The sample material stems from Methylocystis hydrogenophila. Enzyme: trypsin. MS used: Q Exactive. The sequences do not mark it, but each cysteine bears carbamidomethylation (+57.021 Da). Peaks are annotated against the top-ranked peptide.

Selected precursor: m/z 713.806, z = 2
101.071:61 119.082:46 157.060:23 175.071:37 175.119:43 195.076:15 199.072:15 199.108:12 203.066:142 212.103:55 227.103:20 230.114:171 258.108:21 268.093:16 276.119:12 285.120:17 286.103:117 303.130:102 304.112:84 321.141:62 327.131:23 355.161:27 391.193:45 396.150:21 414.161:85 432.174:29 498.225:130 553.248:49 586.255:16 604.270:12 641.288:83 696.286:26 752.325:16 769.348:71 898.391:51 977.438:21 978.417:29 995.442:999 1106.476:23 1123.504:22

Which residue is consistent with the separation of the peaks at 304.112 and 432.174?
The two peaks differ by 128.062; this matches glutamine (Q), residue mass 128.059.

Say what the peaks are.
| m/z | ion |
|---|---|
| 175.12 | y1 +R |
| 391.19 | y3 +SE |
| 641.29 | y5 +SY |
| 769.35 | y6 +Q |
| 898.39 | y7 +E |
| 995.44 | y8 +P |
| 498.23 | y8^2 |
| 1123.50 | y9 +Q |
| 203.07 | b2 +SD |
| 304.11 | b3 +T |
| 432.17 | b4 +Q |
| 752.33 | y6-NH3 |
| 977.44 | y8-H2O |
| 978.42 | y8-NH3 |
| 1106.48 | y9-NH3 |
| 553.25 | y9-H2O^2 |
| 604.27 | y10-NH3^2 |
| 286.10 | b3-H2O |
| 414.16 | b4-H2O |
| 175.07 | a2 |
| 276.12 | a3 |
| 199.11 | int(PE-CO) |
| 212.10 | int(TQ-H2O) |
| 227.10 | int(PE) |
| 230.11 | int(TQ) |
| 258.11 | int(EQ) |
| 355.16 | int(QPE) |
| 101.07 | Imm-Q |

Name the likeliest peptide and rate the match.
{"SDTQPEQSYSER": 0.99}

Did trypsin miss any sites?
No site was missed.